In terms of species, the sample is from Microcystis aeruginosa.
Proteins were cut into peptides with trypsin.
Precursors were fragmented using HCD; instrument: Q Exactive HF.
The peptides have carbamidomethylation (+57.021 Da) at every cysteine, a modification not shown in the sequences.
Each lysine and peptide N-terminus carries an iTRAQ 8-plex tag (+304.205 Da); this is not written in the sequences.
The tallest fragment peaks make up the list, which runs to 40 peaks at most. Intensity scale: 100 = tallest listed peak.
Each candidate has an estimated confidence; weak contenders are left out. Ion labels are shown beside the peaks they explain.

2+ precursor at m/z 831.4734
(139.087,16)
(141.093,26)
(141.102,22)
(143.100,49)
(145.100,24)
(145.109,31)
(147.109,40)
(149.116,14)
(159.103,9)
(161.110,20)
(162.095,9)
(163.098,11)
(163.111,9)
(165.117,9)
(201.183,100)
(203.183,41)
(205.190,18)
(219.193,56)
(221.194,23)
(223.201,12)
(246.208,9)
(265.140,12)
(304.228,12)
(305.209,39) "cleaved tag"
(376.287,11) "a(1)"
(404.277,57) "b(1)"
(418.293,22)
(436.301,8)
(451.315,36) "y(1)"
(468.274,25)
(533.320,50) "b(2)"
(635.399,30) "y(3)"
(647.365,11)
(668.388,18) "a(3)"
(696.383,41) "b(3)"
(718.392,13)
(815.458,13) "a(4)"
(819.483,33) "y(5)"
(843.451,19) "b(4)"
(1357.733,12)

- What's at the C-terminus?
  K = lysine.

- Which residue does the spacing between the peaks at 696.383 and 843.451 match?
  The spacing of 147.068 matches phenylalanine (F), whose residue mass is 147.068.

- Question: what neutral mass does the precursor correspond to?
  1660.932 Da = 2 × (m/z − 1.00728).

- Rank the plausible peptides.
  VEYFPSPSK, 99%